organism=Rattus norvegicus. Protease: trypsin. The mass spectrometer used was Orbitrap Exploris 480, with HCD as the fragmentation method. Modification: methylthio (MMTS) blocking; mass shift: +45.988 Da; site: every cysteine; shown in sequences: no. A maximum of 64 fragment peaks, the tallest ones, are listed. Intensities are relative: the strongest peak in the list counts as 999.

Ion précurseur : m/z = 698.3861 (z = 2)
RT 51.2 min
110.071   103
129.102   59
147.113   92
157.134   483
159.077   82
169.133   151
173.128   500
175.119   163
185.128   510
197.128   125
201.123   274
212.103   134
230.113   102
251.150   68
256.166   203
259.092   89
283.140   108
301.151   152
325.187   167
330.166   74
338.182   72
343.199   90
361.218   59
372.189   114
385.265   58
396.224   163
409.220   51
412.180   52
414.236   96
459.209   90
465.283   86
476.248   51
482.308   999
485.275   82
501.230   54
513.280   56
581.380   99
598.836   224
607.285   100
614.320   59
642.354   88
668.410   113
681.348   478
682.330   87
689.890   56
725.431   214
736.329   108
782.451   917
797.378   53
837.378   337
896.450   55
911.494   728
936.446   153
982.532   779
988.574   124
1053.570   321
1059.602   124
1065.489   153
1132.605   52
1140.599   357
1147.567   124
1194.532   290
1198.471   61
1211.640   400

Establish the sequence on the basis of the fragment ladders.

For the precursor at m/z 698.3861 in charge state 2+, the neutral mass is 1394.758 Da.

y-ion series, C-terminus onward, starting at 19.018 (water plus a proton):
y1 175.119: +156.101 = R
y(n) 482.308: +307.189 = an unread stretch
y(n) 581.380: +99.072 = V
y(n) 668.410: +87.030 = S
y(n) 725.431: +57.021 = G
y(n) 782.451: +57.020 = G
y(n) 911.494: +129.043 = E
y(n) 982.532: +71.038 = A
y(n) 1053.570: +71.038 = A
y(n) 1140.599: +87.029 = S
y(n) 1211.640: +71.041 = A
MH+ - last y ion: 184.12 = a gap, perhaps A + L/I

Reading from the N-terminal end, the b series starts at a proton (1.007):
b2 185.128: +184.121 = a gap, perhaps A + L/I
b3 256.166: +71.038 = A
b4 343.199: +87.033 = S
b5 414.236: +71.037 = A
b6 485.275: +71.039 = A
b7 614.320: +129.045 = E

That gives <gap 184.121>ASAAEGGSV<gap 307.189>R; these steps do not settle the rest.

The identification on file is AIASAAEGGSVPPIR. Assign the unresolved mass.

184.121 = AI (calculated 184.121)
307.189 = PPI (calculated 307.190)
The peptide's calculated mass is 1394.752 Da.

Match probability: 99%
Peak identities: 175.119 is y1+; 482.308 is y4+; 581.380 is y5+; 668.410 is y6+; 725.431 is y7+; 782.451 is y8+; 911.494 is y9+; 982.532 is y10+; 1053.570 is y11+; 1140.599 is y12+; 1211.640 is y13+; 185.128 is b2+; 256.166 is b3+; 343.199 is b4+; 414.236 is b5+; 485.275 is b6+; 614.320 is b7+; 465.283 is y4-NH3+; 325.187 is b4-H2O+; 396.224 is b5-H2O+; 797.378 is b10-H2O+; 896.450 is b11-H2O+; 157.134 is a2+; 159.077 is int(AS); 169.133 is int(VP-CO); 197.128 is int(VP); 212.103 is int(ASA-H2O); 230.113 is int(ASA); 301.151 is int(ASAA)
Likely interfering peptide: TVEEVTEMDSVR, 2+, precursor 697.83. Ions: 201.123 is b2+; 330.166 is b3+; 361.218 is y3+; 459.209 is b4+; 476.248 is y4+; 607.285 is y5+; 736.329 is y6+; 837.378 is y7+; 936.446 is y8+; 1065.489 is y9+; 1194.532 is y10+